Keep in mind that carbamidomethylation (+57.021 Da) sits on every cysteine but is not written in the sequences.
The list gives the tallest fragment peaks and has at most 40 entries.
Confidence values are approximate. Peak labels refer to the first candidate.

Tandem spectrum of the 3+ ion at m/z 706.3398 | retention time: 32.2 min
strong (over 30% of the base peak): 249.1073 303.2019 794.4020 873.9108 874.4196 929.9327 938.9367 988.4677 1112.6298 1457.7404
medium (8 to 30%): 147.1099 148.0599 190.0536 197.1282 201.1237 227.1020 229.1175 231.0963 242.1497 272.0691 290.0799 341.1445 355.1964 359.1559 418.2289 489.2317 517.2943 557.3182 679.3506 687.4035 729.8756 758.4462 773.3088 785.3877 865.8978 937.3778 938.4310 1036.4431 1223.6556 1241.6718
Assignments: 147.1099 y1, 303.2019 y3, 418.2289 y4, 517.2943 y5, 687.4035 y7, 758.4462 y8, 1112.6298 y11, 1241.6718 y12, 1457.7404 y14, 873.9108 y16^2+, 938.4310 y17^2+, 242.1497 b3, 1223.6556 y12-H2O, 785.3877 y15-NH3^2+, 929.9327 y17-NH3^2+, 355.1964 int. PEK
Candidates:
1) AAVECETDEPEKAGIVDGVK	99%
Theoretical neutral mass: 2115.9994 Da; Share of listed intensity explained: 41%; Backbone bonds with an ion: 11 of 19; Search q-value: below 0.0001; Protein match: Uncharacterized protein (SMACR_08187, A0A8S8ZLK3); Protein positions: 569-588; Protein's organism: Sordaria macrospora

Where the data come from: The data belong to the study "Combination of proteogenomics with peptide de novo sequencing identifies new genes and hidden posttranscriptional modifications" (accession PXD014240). Material from Sordaria macrospora was analysed. Sample conditions: strain: R19027 (wild type); genotype: wild type; genome: PRJNA391581; material: mycelium; time: 7 days; medium: BMM liquid medium; method: trypsin digestion, pH 8. The proteins had been digested by trypsin.